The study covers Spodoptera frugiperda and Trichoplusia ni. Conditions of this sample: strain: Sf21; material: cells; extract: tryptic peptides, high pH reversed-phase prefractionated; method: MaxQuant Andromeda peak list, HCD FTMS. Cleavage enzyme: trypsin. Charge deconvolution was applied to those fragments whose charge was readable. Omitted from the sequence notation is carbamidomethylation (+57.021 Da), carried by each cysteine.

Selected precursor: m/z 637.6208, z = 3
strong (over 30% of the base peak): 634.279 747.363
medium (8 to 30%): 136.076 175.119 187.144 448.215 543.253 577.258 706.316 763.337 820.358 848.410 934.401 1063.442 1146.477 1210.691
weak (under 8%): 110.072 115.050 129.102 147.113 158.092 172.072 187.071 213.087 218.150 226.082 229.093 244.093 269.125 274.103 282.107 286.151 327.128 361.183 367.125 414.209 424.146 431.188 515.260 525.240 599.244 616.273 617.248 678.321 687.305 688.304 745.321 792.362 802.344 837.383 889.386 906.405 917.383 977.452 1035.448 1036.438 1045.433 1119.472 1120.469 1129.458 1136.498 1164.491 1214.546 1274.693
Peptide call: ERQEYGGNETIGESGER, secure, 99%
Elemental formula: C76H119N25O33 | Calculated mass: 1909.8402 Da | Precursor mass error: +0.2 ppm | Matched intensity: 85% | Backbone bonds with an ion: 14 of 16 | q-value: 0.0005
Marked peaks: 634.279 (y6), 747.363 (y7), 448.215 (y4), 1146.477 (b10-H2O), 934.401 (b8), 848.410 (y8), 1063.442 (b9), 175.119 (y1), 820.358 (b7), 543.253 (b4), 136.076 (immonium Y), 706.316 (b5), 577.258 (y5), 763.337 (b6), 1164.491 (b10), 361.183 (y3), 525.240 (b4-H2O), 688.304 (b5-H2O), 1045.433 (b9-H2O), 1035.448 (a9), 269.125 (b2-NH3), 431.188 (y4-NH3), 617.248 (y6-NH3), 1136.498 (a10), 745.321 (b6-H2O), 616.273 (y6-H2O), 187.071 (internal-GE), 274.103 (internal-GES), 906.405 (a8), 286.151 (b2), 244.093 (internal-NE), 172.072 (internal-GN), 917.383 (b8-NH3), 802.344 (b7-H2O), 414.209 (b3), 229.093 (internal-GGN), 678.321 (a5), 226.082 (internal-NE-H2O), 977.452 (y9), 158.092 (y1-NH3), 792.362 (a7), 515.260 (a4), 115.050 (internal-GG)